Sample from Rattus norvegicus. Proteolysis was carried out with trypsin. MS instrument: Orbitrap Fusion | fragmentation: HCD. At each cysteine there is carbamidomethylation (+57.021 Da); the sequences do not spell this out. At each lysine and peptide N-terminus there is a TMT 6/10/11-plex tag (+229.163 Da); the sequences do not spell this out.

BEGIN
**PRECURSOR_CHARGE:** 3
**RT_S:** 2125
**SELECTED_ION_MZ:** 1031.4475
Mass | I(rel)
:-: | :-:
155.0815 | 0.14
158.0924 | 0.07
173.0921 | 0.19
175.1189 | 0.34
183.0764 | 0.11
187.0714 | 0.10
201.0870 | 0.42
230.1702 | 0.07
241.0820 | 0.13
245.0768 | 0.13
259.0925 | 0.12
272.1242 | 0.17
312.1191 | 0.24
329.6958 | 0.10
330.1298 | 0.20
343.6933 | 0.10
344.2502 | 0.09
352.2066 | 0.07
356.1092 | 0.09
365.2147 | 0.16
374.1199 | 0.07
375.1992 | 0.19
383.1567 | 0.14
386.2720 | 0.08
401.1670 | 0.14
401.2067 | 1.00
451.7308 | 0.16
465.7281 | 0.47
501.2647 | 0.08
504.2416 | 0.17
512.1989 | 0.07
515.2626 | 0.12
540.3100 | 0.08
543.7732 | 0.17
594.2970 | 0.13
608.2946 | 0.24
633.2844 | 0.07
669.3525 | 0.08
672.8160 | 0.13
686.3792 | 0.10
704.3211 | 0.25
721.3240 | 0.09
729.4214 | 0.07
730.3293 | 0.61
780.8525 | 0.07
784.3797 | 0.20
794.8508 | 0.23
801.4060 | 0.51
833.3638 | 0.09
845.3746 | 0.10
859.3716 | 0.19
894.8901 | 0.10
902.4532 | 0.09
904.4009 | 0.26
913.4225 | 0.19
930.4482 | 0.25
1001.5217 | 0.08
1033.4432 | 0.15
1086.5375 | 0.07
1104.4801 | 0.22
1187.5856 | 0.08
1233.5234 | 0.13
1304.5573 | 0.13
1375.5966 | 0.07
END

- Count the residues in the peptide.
  27 residues.

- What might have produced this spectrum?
  RGGGEDEVGEEDEEAAEAEAEAEEAER
Estimated confidence: confident, 99%

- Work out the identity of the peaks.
  y1	175.12
y3	375.20
y4	504.24
y5	633.28
y6	704.32
y7	833.36
y8	904.40
y9	1033.44
y10	1104.48
y11	1233.52
y12	1304.56
y13	1375.60
b1	386.27
b5	686.38
b5(2+)	343.69
b6	801.41
b6(2+)	401.21
b7	930.45
b7(2+)	465.73
b8(2+)	515.26
b9	1086.54
b9(2+)	543.77
b10(2+)	608.29
b11(2+)	672.82
b12(2+)	730.33
b13(2+)	794.85
b14(2+)	859.37
b15(2+)	894.89
y1-NH3	158.09
b4-NH3	540.31
b5-NH3	669.35
b6-NH3	784.38
b7-NH3	913.42
b12-H2O(2+)	721.32
a7	902.45
internal EA-CO	173.09
internal EA-H2O	183.08
internal GE	187.07
internal EA	201.09
internal EE-H2O	241.08
internal ED	245.08
internal EE	259.09
internal EAA	272.12
internal EEA-H2O	312.12
internal EEA	330.13
internal EDE-H2O	356.11
internal EDE	374.12
internal DEVG	401.17
intact tag	230.17

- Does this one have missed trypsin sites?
  Cleavage was missed after R1, for a total of 1.

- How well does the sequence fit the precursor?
  Expected m/z 1031.4465; deviation +1.0 ppm.